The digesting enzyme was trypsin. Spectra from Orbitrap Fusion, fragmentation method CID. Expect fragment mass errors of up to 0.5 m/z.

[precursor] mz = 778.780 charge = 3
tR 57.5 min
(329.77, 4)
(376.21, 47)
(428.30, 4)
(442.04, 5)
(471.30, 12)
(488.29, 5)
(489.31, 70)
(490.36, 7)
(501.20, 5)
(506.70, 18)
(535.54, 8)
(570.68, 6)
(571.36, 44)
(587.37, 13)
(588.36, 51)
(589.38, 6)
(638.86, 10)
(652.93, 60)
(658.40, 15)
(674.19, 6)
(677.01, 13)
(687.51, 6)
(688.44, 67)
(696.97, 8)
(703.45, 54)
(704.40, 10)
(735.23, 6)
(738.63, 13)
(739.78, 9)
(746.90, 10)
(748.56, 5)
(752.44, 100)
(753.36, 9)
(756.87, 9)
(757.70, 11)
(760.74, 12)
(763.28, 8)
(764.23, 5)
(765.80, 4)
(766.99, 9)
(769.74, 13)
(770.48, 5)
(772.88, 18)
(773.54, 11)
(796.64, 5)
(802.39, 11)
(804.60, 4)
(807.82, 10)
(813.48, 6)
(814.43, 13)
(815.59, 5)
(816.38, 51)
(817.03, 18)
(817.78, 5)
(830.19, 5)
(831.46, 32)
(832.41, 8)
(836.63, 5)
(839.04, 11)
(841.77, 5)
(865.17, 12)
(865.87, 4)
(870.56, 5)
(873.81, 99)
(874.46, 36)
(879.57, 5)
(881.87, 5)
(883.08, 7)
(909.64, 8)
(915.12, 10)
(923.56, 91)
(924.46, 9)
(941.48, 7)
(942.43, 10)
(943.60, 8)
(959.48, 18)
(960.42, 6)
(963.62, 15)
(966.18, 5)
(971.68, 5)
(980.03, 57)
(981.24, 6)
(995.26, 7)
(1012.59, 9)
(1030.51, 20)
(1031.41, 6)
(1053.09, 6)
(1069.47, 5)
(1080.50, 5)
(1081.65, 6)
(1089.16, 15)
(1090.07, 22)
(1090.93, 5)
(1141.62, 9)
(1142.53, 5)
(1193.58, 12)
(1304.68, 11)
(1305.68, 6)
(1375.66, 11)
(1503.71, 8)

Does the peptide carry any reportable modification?
Yes, record a TMT 6/10/11-plex tag on the N-terminus, a TMT 6/10/11-plex tag on K1 and a TMT 6/10/11-plex tag on K15.

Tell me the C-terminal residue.
Residue: lysine (K).

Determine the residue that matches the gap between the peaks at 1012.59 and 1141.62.
The two peaks differ by 129.03; this matches glutamate (E), residue mass 129.04.

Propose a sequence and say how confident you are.
(+229.16)-K(+229.16)APGAEEYAQQDVLK(+229.16) (0.99)

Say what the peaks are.
376.21  y1
489.31  y2
588.36  y3
703.45  y4
831.46  y5
959.48  y6
1030.51  y7
1193.58  y8
839.04  y13 2+
874.46  y14 2+
587.37  b1
658.40  b2
329.77  b2 2+
1012.59  b6
1141.62  b7
571.36  b7 2+
1304.68  b8
652.93  b8 2+
1375.66  b9
688.44  b9 2+
1503.71  b10
752.44  b10 2+
816.38  b11 2+
873.81  b12 2+
923.56  b13 2+
980.03  b14 2+
471.30  y2-H2O
813.48  y5-H2O
814.43  y5-NH3
941.48  y6-H2O
942.43  y6-NH3
506.70  b6 2+ or y7-H2O 2+
772.88  p-H2O 3+
490.36  y2 M+1
589.38  y3 M+1
704.40  y4 M+1
815.59  y5-NH3 M+1
832.41  y5 M+1
960.42  y6 M+1
1031.41  y7 M+1
1142.53  b7 M+1

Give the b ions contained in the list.
b1, b2, b6, b7, b8, b9, b10, b11, b12, b13 and b14.

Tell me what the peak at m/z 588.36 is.
Identity of m/z 588.36: y3 - the last 3 residues (VLK), charge 1+.

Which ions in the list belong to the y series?
y1, y2, y3, y4, y5, y6, y7, y8, y13 and y14.

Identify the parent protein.
2',3'-cyclic-nucleotide 3'-phosphodiesterase (CNP, P09543), residues 261 to 275.